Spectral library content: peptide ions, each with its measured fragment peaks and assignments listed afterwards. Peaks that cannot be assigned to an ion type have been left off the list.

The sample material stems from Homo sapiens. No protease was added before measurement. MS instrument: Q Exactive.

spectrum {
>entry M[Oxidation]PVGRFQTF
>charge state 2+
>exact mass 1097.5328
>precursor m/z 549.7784
peak_mz, I, annotation
166.086, 2236, y1
181.097, 1626, b2-CH4SO
217.101, 996, a2
245.096, 1180, b2
249.125, 348, y2-H2O
267.134, 1827, y2
280.166, 1033, b3-CH4SO
344.164, 1230, b3
476.256, 1701, y8(2+)
685.382, 466, internal-PVGRFQ
698.367, 434, y5
704.359, 299, b6
737.373, 406, y6-H2O
738.357, 722, y6-NH3
755.383, 9999, y6
768.416, 2097, b7-CH4SO
832.412, 2278, b7
836.441, 311, y7-H2O
837.432, 360, y7-NH3
854.454, 7872, y7
951.507, 8648, y8
}
Probability correct: 99%